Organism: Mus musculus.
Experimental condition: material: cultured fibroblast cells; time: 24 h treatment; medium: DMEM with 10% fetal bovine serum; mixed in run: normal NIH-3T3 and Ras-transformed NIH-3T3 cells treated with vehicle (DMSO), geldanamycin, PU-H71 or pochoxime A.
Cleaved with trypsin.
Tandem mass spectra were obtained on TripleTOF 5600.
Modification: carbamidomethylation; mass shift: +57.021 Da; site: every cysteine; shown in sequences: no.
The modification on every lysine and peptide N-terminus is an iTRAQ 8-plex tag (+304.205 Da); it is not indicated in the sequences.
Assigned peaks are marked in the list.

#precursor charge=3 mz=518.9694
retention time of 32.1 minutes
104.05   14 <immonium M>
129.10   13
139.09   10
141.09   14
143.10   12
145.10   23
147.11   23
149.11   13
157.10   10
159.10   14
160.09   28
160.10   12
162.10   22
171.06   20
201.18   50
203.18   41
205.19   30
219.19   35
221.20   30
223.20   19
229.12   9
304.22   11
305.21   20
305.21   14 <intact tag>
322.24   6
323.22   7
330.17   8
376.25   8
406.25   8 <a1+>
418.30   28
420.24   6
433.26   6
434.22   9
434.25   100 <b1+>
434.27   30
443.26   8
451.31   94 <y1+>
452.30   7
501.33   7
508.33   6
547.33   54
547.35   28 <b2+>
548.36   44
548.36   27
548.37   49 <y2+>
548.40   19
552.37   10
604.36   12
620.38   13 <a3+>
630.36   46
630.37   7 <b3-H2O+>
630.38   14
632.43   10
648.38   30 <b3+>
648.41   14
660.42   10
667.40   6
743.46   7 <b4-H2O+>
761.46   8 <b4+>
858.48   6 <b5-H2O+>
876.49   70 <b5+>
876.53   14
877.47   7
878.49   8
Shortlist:
* ELTLDMPK: secure, 99%
Mods: only the fixed ones; Chemical formula: C55[13C]14H119N15[15N]2O20S; Precursor error: -5.4 ppm; Explained intensity: 33%; Bonds covered: 7 of 7; Protein: Calpain-6 (Capn6, O35646); Location: 496-503; Species: Mus musculus; Order not shown by the fragments: none